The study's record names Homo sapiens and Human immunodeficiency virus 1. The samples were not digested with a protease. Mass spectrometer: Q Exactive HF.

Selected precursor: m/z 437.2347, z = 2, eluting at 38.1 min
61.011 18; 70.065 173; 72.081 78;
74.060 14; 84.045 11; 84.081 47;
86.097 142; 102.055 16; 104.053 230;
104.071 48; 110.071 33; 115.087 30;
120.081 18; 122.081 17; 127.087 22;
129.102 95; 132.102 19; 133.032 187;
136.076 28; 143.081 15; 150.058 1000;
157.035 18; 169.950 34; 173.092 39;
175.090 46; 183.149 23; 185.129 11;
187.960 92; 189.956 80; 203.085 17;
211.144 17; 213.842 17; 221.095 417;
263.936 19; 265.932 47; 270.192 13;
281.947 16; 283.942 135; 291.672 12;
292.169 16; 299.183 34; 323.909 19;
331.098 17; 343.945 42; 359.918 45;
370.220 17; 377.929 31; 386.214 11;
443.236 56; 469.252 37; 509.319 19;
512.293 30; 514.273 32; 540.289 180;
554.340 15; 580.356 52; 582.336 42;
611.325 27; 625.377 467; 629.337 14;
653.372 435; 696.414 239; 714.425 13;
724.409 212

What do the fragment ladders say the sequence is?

The precursor appears at m/z 437.2347 with charge 2+; its neutral mass is 872.455 Da.

For the b series, read from the N-terminus and start from a proton (1.007):
b2 143.081: +142.074 = a mass that would fit A + A
b3 299.183: +156.102 = R
b4 386.214: +87.031 = S
b5 443.236: +57.022 = G
b6 540.289: +97.053 = P
b7 653.372: +113.083 = L/I
b8 724.409: +71.037 = A
MH+ - H2O - last b ion: 131.04 = M

Putting the steps together: <142.074>RSGPLAM. This is not a full sequence. L is written for L/I.

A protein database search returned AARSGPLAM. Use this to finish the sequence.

AA weighs 142.074, for the gap of 142.074.
Whole peptide: calculated 872.454 Da, measured 872.455.

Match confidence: 0.99
Peak assignments: imm P = 70.07 | imm L/I = 86.10 | imm M = 104.05 | a2 = 115.09 | b2 = 143.08 | y1 = 150.06 | internal PL-CO = 183.15 | internal LA = 185.13 | y2-H2O = 203.09 | internal PL = 211.14 | y2 = 221.10 | b3 = 299.18 | b4 = 386.21 | b5 = 443.24 | a6 = 512.29 | b6 = 540.29 | a7 = 625.38 | b7 = 653.37 | a8 = 696.41 | b8 = 724.41